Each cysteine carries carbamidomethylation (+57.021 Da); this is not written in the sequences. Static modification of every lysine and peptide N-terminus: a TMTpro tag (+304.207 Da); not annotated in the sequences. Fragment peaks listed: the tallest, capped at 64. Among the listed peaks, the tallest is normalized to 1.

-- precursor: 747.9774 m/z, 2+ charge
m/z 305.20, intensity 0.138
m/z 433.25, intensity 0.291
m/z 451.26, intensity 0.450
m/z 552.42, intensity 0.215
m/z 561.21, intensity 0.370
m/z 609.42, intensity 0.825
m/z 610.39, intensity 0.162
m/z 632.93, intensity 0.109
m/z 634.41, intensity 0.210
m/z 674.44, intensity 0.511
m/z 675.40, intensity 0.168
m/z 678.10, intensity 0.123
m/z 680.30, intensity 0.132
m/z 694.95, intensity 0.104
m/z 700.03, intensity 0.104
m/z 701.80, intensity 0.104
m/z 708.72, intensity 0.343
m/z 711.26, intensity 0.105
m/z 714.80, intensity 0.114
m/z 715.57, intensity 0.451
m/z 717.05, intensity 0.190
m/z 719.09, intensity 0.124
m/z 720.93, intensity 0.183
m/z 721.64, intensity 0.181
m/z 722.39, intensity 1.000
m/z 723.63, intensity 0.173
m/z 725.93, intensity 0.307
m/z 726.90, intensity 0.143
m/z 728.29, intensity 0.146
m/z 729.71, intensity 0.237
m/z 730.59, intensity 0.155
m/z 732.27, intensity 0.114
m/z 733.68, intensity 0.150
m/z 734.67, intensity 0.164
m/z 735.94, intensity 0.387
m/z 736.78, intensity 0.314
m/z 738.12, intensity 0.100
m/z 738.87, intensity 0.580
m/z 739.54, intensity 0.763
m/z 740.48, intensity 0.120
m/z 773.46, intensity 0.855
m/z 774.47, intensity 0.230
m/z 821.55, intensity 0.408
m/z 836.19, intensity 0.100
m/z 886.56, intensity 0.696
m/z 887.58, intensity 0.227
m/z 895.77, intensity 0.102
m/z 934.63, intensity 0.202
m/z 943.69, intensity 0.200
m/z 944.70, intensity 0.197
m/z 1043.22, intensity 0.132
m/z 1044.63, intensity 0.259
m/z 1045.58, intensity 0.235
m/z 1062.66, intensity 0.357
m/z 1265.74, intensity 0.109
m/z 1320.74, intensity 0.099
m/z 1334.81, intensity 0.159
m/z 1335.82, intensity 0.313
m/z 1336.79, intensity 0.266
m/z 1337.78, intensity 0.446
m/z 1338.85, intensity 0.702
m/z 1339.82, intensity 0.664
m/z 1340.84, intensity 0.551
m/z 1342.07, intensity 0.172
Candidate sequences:
1. QQLVLGTK	confident, 99%
Modifications: only the fixed ones | Calculated mass: 1493.9427 Da | Precursor mass error: -1.6 ppm | Intensity explained: 44% | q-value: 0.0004 | Organism: Homo sapiens | Precursor neutral mass: 1493.940 Da | Residues whose order the peaks leave open: none
Assignments:
- b1, 433.25
- y1, 451.26
- y2, 552.42
- b2, 561.21
- y3, 609.42
- y3 iso1, 610.39
- b3, 674.44
- b3 iso1, 675.40
- y4, 722.39
- prec-H2O++, 738.87
- b4, 773.46
- b4 iso1, 774.47
- y5, 821.55
- b5, 886.56
- b5 iso1, 887.58
- y6, 934.63
- b6, 943.69
- b7, 1044.63
- y7, 1062.66

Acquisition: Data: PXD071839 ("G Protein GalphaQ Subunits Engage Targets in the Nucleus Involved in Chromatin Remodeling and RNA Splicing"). Species sampled: Homo sapiens. Proximity labeling screen to identify signaling partners of the G protein alpha subunit Galphaq in HEK293A cells using TurboID fused to wild-type or constitutively active (Q209L) Galphaq, with a plasma membrane-targeted TurboID-CaaX as a non-specific control, each in triplicate. Biotinylated proteins were captured by streptavidin and quantified by TMT10plex multiplexed LC-MS/MS. Sample details: strain: HEK293A; material: cells; extract: streptavidin pulldown of biotinylated proteins; multiplexed conditions: Galphaq(Q209L)-TurboID, Galphaq(wild type)-TurboID, TurboID-CaaX control. Protein cleavage by trypsin. The spectra come from Orbitrap Fusion, and fragmentation was by CID. MS2 resolution: low (0.5 m/z tolerance).